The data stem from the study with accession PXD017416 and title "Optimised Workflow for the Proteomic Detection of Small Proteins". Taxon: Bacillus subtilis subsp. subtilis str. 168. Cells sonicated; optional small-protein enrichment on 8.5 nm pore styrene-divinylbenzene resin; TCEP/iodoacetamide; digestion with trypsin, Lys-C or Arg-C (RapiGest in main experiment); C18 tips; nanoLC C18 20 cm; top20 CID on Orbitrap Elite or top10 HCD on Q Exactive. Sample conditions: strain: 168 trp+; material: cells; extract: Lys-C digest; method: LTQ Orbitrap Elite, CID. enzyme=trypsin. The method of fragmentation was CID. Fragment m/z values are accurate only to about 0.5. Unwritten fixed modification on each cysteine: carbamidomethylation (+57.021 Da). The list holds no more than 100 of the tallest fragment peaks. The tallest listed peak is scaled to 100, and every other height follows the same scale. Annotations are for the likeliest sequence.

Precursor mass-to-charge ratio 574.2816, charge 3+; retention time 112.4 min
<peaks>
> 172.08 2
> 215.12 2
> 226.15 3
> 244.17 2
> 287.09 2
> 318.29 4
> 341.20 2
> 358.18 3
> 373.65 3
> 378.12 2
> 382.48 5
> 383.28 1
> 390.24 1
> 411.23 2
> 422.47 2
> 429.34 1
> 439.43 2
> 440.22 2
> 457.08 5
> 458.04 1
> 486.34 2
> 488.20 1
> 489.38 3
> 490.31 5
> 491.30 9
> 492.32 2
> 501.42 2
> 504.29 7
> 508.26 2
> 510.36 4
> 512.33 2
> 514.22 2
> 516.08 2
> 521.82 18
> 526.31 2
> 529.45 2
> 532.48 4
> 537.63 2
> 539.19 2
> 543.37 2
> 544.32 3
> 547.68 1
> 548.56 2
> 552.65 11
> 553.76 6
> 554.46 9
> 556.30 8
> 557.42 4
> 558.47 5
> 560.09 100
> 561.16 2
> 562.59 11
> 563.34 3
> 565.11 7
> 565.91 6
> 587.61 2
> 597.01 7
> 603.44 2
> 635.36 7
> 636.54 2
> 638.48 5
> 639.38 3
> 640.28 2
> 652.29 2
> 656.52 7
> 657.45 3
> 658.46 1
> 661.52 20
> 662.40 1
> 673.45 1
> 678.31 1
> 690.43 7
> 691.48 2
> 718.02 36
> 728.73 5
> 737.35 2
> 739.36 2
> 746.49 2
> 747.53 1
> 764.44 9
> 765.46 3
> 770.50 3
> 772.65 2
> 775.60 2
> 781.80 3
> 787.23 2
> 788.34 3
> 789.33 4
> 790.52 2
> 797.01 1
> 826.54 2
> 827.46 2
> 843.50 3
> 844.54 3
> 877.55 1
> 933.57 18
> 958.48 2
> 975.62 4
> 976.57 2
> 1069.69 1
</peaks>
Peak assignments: 486.34 -> y4-H2O | 504.29 -> y4 | 521.82 -> y12^3 | 532.48 -> y8^2 | 597.01 -> y9^2 | 635.36 -> y5 | 636.54 -> y5 isotope | 661.52 -> y10^2 | 718.02 -> y11^2 | 764.44 -> y6 | 765.46 -> y6 isotope | 844.54 -> b6
Matches:
* [+43.0058]-DKLEEWIEMSNRK: 80%
* DK[+43.0058]LEEWIEMSNRK: 5%
* another sequence or form: 15%
The peaks do not settle the modification site.
Protein: General stress protein 13 (yugI, P80870)